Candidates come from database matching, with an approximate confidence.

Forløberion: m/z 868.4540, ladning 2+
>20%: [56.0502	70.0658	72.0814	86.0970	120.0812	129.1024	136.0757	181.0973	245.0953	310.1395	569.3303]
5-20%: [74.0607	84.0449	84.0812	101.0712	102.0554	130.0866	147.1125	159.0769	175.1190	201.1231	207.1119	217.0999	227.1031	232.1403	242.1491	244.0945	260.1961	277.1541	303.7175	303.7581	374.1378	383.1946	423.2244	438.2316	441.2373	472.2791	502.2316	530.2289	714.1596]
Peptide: M(+15.99)PEGVYIFLTPPDIK (prob. 0.99)
Mods: oxidation on M1 | Calculated mass: 1734.8902 Da | Mass error: +1.8 ppm | Share of listed intensity explained: 81% | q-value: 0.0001 | Source protein: Guanylate kinase (gmk, A0ABN9YTQ3) | Residues: 115-129 | Order taken from the database: M1-P2, G4-V5, Y6-T10, P12-D13
Fragment ions:
* 147.1125 = y1
* 260.1961 = y2
* 472.2791 = y4
* 569.3303 = y5
* 245.0953 = b2
* 374.1378 = b3
* 530.2289 = b5
* 129.1024 = y1-H2O
* 130.0866 = y1-NH3
* 181.0973 = b2-CH4SO
* 310.1395 = b3-CH4SO
* 217.0999 = a2
* 502.2316 = a5
* 227.1031 = internal-PE
* 277.1541 = internal-YI
* 383.1946 = internal-PEGV
* 423.2244 = internal-PPDI
* 70.0658 = immonium P
* 72.0814 = immonium V
* 74.0607 = immonium T
* 84.0449 = immonium E-H2O
* 84.0812 = immonium K-NH3
* 86.0970 = immonium L/I
* 102.0554 = immonium E
* 120.0812 = immonium F
* 136.0757 = immonium Y

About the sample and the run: Material from Fructobacillus tropaeoli was analysed. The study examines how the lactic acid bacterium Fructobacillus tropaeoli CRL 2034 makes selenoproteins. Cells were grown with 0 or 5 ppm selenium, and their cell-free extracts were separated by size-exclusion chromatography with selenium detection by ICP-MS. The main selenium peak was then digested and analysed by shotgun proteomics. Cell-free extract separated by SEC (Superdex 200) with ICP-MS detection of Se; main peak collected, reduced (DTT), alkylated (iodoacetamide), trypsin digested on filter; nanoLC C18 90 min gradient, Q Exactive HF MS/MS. Sample conditions: strain: CRL 2034; material: cell-free extract; medium: MRSf; time: 24 h growth; extract: size-exclusion chromatography selenium peak fraction, trypsin digest. Digestion enzyme: trypsin. Run on Q Exactive HF, fragmented with HCD.